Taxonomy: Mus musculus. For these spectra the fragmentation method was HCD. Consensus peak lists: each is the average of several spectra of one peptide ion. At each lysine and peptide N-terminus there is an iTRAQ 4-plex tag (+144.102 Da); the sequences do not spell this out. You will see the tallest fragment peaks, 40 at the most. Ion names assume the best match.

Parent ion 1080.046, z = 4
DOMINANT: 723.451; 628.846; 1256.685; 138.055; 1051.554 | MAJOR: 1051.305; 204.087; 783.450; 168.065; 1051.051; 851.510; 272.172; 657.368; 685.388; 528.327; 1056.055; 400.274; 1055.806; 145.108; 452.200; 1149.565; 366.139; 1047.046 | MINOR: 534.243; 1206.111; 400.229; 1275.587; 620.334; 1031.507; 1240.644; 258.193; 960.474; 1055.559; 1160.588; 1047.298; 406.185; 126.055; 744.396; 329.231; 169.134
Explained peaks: 272.17 -> y2 | 400.23 -> y3 | 723.45 -> y6 | 851.51 -> y7 | 1256.69 -> y11 | 628.85 -> y11^2+ | 685.39 -> y12^2+ | 783.45 -> y14^2+ | 258.19 -> b1 | 329.23 -> b2 | 528.33 -> b4 | 657.37 -> b5 | 744.40 -> b6 | 960.47 -> b8 | 1031.51 -> b9 | 1275.59 -> b11 | 1149.57 -> b21^2+ | 1206.11 -> b22^2+ | 620.33 -> y11-NH3^2+ | 1055.56 -> prec-H3PO4^4+ | 406.19 -> PNGH internal | 534.24 -> PNGHQ internal | 145.11 -> whole tag | 1055.81 -> prec-H3PO4^4+ iso1 | 1056.06 -> prec-H3PO4^4+ iso2
Match: LAAQESSEAEDVTVDRGPVAQLSSS[Phospho]PVLPNGHQPLLQPR [75%]; alternatively LAAQESSEAEDVTVDRGPVAQLS[Phospho]SSPVLPNGHQPLLQPR [10%]; alternatively LAAQESSEAEDVTVDRGPVAQLSS[Phospho]SPVLPNGHQPLLQPR [10%]
From protein: WASH complex subunit 2 (Washc2, Q6PGL7)
Location: 1043-1081